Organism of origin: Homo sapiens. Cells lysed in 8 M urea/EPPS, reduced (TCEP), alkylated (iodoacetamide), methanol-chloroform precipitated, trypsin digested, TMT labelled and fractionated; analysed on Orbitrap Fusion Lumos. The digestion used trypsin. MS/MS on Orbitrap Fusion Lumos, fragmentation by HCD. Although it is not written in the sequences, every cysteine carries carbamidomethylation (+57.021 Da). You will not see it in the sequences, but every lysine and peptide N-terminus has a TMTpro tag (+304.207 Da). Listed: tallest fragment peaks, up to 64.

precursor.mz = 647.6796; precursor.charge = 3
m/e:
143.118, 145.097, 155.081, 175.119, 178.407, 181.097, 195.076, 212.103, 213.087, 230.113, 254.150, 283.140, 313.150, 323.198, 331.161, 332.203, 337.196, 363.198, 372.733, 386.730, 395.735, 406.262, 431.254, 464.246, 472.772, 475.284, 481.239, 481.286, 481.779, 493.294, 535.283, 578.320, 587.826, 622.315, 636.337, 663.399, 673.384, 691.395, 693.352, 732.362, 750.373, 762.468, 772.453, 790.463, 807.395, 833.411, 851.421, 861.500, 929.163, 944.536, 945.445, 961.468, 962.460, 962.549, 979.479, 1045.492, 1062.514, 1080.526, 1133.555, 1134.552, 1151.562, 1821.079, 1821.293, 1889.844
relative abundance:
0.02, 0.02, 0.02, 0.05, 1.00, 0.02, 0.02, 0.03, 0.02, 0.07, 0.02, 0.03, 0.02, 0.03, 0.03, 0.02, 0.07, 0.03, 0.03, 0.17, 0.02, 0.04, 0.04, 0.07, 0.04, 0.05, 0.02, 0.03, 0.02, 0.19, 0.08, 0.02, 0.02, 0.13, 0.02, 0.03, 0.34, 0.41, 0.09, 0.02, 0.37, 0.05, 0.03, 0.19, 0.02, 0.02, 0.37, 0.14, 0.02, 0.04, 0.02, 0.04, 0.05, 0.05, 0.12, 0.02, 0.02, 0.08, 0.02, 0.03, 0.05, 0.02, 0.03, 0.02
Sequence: TSPTVATQTGASATSTR 99%
Modifications: only the fixed ones; Calculated monoisotopic mass: 1940.0135 Da; Precursor mass error: +1.8 ppm; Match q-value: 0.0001
Identified fragments: {"691.395": "b(4)", "851.421": "y(9)", "750.373": "y(8)", "673.384": "b(4)-H2O", "790.463": "b(5)", "493.294": "b(2)", "861.500": "b(6)", "622.315": "y(6)", "979.479": "y(10)", "693.352": "y(7)", "1080.526": "y(11)", "535.283": "y(5)", "230.113": "int. TQ", "464.246": "y(4)", "475.284": "b(2)-H2O", "962.549": "b(7)", "762.468": "a(5)", "1151.562": "y(12)", "175.119": "y(1)", "962.460": "y(10)-NH3", "406.262": "b(1)", "961.468": "y(10)-H2O", "944.536": "b(7)-H2O", "772.453": "b(5)-H2O", "363.198": "y(3)", "212.103": "int. TQ-H2O", "663.399": "a(4)", "331.161": "int. TQT", "1134.552": "y(12)-H2O+i", "833.411": "y(9)-H2O", "1062.514": "y(11)-H2O", "1133.555": "y(12)-H2O", "481.239": "y(10)-H2O²⁺", "313.150": "int. TQT-H2O", "732.362": "y(8)-H2O"}